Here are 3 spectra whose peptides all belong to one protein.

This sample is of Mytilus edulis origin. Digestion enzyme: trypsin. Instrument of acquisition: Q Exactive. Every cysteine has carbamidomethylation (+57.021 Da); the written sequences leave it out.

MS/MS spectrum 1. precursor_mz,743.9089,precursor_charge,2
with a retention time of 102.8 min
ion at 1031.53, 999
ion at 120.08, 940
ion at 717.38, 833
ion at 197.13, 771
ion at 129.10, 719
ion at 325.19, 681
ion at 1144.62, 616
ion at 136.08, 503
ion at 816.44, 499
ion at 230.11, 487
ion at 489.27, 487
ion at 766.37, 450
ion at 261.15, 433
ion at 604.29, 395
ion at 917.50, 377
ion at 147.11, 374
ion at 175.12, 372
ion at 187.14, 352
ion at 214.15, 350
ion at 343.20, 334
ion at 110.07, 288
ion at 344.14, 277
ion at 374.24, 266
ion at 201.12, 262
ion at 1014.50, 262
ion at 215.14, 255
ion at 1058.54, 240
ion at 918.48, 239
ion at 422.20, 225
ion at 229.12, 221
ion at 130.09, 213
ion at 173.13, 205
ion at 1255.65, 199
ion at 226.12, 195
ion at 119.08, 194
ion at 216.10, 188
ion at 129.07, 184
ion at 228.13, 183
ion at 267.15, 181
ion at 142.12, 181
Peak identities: y1-H2O at 129.10, y1-NH3 at 130.09, y1 at 147.11, int TV-CO at 173.13, a2 at 187.14, b2-H2O at 197.13, int TV at 201.12, b2 at 215.14, int NT at 216.10, int LN at 228.13, int LD at 229.12, int TQ at 230.11, y2 at 261.15, b3-H2O at 325.19, b3 at 343.20, int LDD at 344.14, y3 at 374.24, y4 at 489.27, y5 at 604.29, y6 at 717.38, y7 at 816.44, y8 at 917.50, y9-NH3 at 1014.50, y9 at 1031.53, y10 at 1144.62, y11-NH3 at 1255.65
Best hit: ITQLNTVLDDLNK (confidence 0.99)

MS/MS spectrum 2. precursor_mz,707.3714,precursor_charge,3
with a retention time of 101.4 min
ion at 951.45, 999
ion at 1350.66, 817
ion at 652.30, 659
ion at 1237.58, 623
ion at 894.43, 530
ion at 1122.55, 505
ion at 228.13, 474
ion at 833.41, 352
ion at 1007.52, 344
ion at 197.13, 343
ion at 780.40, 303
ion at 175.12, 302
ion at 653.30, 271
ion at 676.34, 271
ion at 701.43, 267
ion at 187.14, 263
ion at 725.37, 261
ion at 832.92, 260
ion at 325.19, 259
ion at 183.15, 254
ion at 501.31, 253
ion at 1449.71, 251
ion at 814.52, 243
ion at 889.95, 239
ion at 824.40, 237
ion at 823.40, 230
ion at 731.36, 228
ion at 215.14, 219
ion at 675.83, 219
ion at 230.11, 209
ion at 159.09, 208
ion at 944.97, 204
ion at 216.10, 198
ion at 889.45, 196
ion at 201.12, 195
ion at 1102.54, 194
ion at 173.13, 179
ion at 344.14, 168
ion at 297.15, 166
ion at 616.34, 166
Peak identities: int TV-CO at 173.13, y1 at 175.12, a2 at 187.14, b2-H2O at 197.13, int TV at 201.12, b2 at 215.14, int NT at 216.10, int LN at 228.13, int TQ at 230.11, b3-H2O at 325.19, int LDD at 344.14, y5 at 652.30, y11(2+) at 675.83, y11(2+) iso1 at 676.34, y12(2+) at 725.37, y6 at 780.40, y14-NH3(2+) at 824.40, y14(2+) at 832.92, y14(2+) iso1 at 833.41, y15(2+) at 889.45, y15(2+) iso1 at 889.95, y7 at 894.43, y16-NH3(2+) at 944.97, y8 at 1007.52, y9 at 1122.55, y10 at 1237.58, y11 at 1350.66, y12 at 1449.71
Best hit: ITQLNTVLDDLNKGQYER (confidence 0.99)

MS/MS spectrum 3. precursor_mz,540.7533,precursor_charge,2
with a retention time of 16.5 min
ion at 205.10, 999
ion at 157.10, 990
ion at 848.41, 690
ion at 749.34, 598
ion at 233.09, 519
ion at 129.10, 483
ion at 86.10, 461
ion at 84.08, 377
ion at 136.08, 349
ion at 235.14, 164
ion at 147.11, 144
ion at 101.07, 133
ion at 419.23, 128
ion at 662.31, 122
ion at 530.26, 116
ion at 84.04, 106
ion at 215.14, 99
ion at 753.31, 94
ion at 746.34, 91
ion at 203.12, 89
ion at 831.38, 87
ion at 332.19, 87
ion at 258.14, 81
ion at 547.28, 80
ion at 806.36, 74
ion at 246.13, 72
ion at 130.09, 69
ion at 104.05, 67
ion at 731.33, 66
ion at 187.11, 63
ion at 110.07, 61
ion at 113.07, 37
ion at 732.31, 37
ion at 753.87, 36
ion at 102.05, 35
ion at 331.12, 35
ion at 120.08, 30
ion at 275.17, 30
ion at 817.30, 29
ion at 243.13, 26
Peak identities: imm(Q-NH3) at 84.04, imm(K-NH3) at 84.08, imm(Q) at 101.07, imm(M) at 104.05, y1-H2O at 129.10, y1-NH3 at 130.09, y1 at 147.11, int VS at 187.11, a2 at 205.10, b2 at 233.09, y2-NH3 at 258.14, y2 at 275.17, int SDQ at 331.12, y3 at 332.19, y4 at 419.23, y5-NH3 at 530.26, y5 at 547.28, y6 at 662.31, y7-H2O at 731.33, y7-NH3 at 732.31, y7 at 749.34, y8-NH3 at 831.38, y8 at 848.41
Best hit: TMVSDQSGQK (confidence 0.99)

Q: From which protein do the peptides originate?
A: ABCD3 (MEDL_44810, A0A8S3TEX9).

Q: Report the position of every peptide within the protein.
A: ITQLNTVLDDLNK (433-445), ITQLNTVLDDLNKGQYER (433-450), TMVSDQSGQK (451-460).

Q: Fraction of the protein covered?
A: They cover 28 of 533 residues (5%).